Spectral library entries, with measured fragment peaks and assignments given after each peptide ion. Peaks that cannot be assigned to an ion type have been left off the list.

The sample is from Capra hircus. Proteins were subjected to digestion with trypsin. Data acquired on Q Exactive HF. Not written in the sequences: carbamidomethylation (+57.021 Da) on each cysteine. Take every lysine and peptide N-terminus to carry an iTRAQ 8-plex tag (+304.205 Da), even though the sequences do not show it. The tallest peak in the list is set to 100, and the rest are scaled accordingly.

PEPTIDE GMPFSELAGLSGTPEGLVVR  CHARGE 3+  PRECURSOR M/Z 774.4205
102.055 21 imm E
175.120 30 y(1)
284.127 14 internal PEG
362.232 21 b(1)
465.278 20 a(2)
493.270 100 b(2)
543.365 14 y(5)
737.403 27 b(4)
769.458 35 y(7)
909.508 12 y(9)-H2O
927.534 27 y(9)
953.471 65 b(6)
1014.561 20 y(10)
1184.661 12 y(12)
Match probability: 99%

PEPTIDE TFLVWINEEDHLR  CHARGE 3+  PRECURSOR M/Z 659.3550
102.055 3 imm E
110.071 17 imm H
159.091 100 imm W
175.119 23 y(1)
223.156 3 internal HL-CO
251.151 4 internal HL
258.160 2 internal VW-CO
286.155 3 internal VW
288.203 7 y(2)
382.135 2 internal EDH
406.257 19 b(1)
408.237 6 y(3)-NH3
425.262 40 y(3)
523.264 3 y(4)-NH3
525.331 12 a(2)
535.315 13 b(2)-H2O
540.289 7 y(4)
553.325 51 b(2)
638.412 14 a(3)
648.400 3 b(3)-H2O
651.322 3 y(5)-H2O
666.409 60 b(3)
669.330 9 y(5)
737.481 6 a(4)
765.477 33 b(4)
780.366 2 y(6)-H2O
798.375 7 y(6)
895.395 7 y(7)-NH3
912.418 27 y(7)
1025.498 13 y(8)
1211.577 8 y(9)
Match probability: 99%

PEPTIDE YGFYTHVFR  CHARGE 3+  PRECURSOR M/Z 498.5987
110.071 53 imm H
112.087 3 imm R-NH3
136.076 100 imm Y
158.093 4 y(1)-NH3
175.119 27 y(1)
209.140 12 internal HV-CO
211.120 3 internal TH-CO
219.150 5 internal VF-CO
221.104 2 internal TH-H2O
237.135 11 internal HV
239.114 16 internal TH
247.146 2 internal VF
279.661 13 y(4)^2
305.163 7 y(2)-NH3
305.210 9 tag ion
320.173 2 internal THV-H2O
322.188 13 y(2)
330.186 3 y(5)^2
338.183 8 internal THV
402.178 2 internal YTH
404.232 3 y(3)-NH3
421.256 25 y(3)
440.280 7 a(1)
468.273 23 b(1)
525.294 37 b(2)
541.292 4 y(4)-NH3
558.315 18 y(4)
644.369 17 a(3)
659.361 15 y(5)
672.362 15 b(3)
807.432 3 a(4)
822.427 9 y(6)
835.428 3 b(4)
1026.511 2 y(8)
Match probability: 99%

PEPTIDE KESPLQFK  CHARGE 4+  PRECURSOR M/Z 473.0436
101.071 38 imm Q
102.055 11 imm E
183.149 16 internal PL-CO
211.144 7 internal PL
305.208 23 tag ion
369.256 71 b(1)^2
433.777 67 b(2)^2
451.314 69 y(1)
468.288 94 b(3)-H2O^2
477.293 100 b(3)^2
516.813 8 b(4)-H2O^2
525.817 10 b(4)^2
582.356 10 b(5)^2
598.382 34 y(2)
709.411 12 y(3)-NH3
726.444 5 y(3)
Match probability: 99%

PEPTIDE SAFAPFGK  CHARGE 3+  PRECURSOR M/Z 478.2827
217.134 52 internal PF-CO
245.129 12 internal PF
305.209 16 tag ion
376.734 11 y(4)^2
392.242 48 b(1)
435.283 21 a(2)
445.268 31 b(2)-H2O
451.315 24 y(1)
463.279 100 b(2)
508.336 78 y(2)
582.353 45 a(3)
592.335 7 b(3)-H2O
610.348 88 b(3)
653.390 9 a(4)
655.406 53 y(3)
681.383 31 b(4)
752.460 16 y(4)
Match probability: 99%